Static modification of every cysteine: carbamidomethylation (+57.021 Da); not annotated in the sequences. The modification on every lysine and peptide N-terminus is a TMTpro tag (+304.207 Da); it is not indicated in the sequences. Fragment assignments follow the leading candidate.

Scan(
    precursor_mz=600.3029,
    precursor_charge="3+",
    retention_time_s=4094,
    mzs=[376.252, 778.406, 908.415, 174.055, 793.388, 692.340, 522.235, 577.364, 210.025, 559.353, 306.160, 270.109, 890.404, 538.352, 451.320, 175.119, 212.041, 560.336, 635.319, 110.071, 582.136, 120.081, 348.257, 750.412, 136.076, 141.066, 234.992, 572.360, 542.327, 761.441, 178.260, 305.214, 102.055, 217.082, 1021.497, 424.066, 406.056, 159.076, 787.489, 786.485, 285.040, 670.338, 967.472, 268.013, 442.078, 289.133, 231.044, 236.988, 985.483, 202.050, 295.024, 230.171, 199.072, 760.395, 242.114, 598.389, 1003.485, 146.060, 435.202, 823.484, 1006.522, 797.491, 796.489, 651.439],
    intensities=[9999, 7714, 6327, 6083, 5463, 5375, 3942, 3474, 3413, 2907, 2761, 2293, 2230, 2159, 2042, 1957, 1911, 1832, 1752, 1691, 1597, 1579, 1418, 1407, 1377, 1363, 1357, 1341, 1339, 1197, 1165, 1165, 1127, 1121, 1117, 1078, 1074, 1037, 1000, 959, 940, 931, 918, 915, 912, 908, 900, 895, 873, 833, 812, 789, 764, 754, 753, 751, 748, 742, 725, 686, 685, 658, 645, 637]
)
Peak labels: y1 = 175.119, y2 = 306.160, y3 = 435.202, y4 = 522.235, y5 = 635.319, y6 = 692.340, y7 = 793.388, y8 = 908.415, y9 = 1021.497, b1 = 376.252, b3 = 560.336, b4 = 778.406, b6 = 1006.522, y2-NH3 = 289.133, y8-H2O = 890.404, y9-H2O = 1003.485, b3-H2O = 542.327, b4-H2O = 760.395, a1 = 348.257, a4 = 750.412, int TG-H2O = 141.066, int TG = 159.076, int DT-H2O = 199.072, int DT = 217.082, immonium E = 102.055, tag ion = 305.214
Interpretation: APSW[Dioxidation]IDTGLSEMR 90%
Theoretical neutral mass: 1797.8892 Da; Cleavages seen: 11 of 12; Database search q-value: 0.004; From protein: Alpha-crystallin B chain (Cryab, P23927); Residues: 57-69; Protein's organism: Mus musculus; Measured neutral mass: 1797.887 Da; Order taken from the database: P2-S3

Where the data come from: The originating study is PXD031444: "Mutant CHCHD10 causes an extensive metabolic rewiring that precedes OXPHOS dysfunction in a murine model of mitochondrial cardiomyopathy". Source species: Mus musculus. Sample details: material: heart. Digestion of the proteins employed trypsin. Recorded with HCD fragmentation (instrument: Orbitrap Fusion Lumos).